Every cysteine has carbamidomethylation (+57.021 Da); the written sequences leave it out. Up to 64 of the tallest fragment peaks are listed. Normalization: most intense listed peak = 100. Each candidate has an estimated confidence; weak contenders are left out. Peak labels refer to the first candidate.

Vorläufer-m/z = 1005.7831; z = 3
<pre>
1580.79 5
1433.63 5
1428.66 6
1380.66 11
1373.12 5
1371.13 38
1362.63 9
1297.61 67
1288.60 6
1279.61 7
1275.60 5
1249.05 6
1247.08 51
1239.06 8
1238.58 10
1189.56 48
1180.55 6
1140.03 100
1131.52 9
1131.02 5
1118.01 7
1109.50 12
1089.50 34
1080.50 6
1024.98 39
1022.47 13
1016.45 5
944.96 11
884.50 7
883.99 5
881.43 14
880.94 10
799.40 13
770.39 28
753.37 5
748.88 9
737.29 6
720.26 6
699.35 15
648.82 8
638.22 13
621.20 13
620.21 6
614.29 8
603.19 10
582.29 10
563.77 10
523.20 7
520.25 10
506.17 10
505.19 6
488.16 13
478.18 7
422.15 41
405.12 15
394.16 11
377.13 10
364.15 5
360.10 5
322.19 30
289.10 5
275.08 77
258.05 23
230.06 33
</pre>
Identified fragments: 258.05 -> b2-NH3, 275.08 -> b2, 289.10 -> int. CQ, 322.19 -> y2, 364.15 -> int. FTD, 394.16 -> a3, 405.12 -> b3-NH3, 422.15 -> b3, 505.19 -> b4-H2O, 506.17 -> b4-NH3, 520.25 -> y8 2+, 523.20 -> b4, 563.77 -> y9 2+, 614.29 -> y4, 620.21 -> b5-H2O, 621.20 -> b5-NH3, 638.22 -> b5, 648.82 -> y11 2+, 699.35 -> y12 2+, 720.26 -> b6-NH3, 737.29 -> b6, 748.88 -> y13 2+, 753.37 -> y5-NH3, 770.39 -> y5, 799.40 -> y14 2+, 880.94 -> y15 2+, 881.43 -> y15 2+ isotope, 944.96 -> y16 2+, 1022.47 -> y8-NH3, 1024.98 -> y17 2+, 1080.50 -> y18-H2O 2+, 1089.50 -> y18 2+, 1109.50 -> y9-NH3, 1131.02 -> y19-H2O 2+, 1131.52 -> y19-H2O 2+ isotope, 1140.03 -> y19 2+, 1180.55 -> y20-H2O 2+, 1189.56 -> y20 2+, 1247.08 -> y21 2+, 1279.61 -> y11-NH3, 1288.60 -> y22-H2O 2+, 1297.61 -> y22 2+, 1362.63 -> y23-NH3 2+, 1371.13 -> y23 2+, 1380.66 -> y12-NH3
Proposed sequence: CNFTDVTECQYTVTGLSPGDRYEFR - very strong, 99%
Modifications: only the fixed ones
Elemental formula: C129H191N35O45S2
Precursor mass error: +3.3 ppm
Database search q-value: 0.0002
Observed mass: 3014.327 Da
Order taken from the database: C1-N2, G15-L16, P18-D20, Y22-E23, F24-R25

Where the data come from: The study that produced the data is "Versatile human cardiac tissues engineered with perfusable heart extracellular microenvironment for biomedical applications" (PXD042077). Organism of origin: Sus scrofa domesticus. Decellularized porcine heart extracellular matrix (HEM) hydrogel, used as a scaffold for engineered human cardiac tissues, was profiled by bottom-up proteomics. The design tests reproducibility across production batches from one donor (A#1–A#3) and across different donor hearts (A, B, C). Sample conditions: material: decellularized heart extracellular matrix hydrogel. The digesting enzyme was trypsin. Fragmentation by HCD; spectra measured on Q Exactive HF.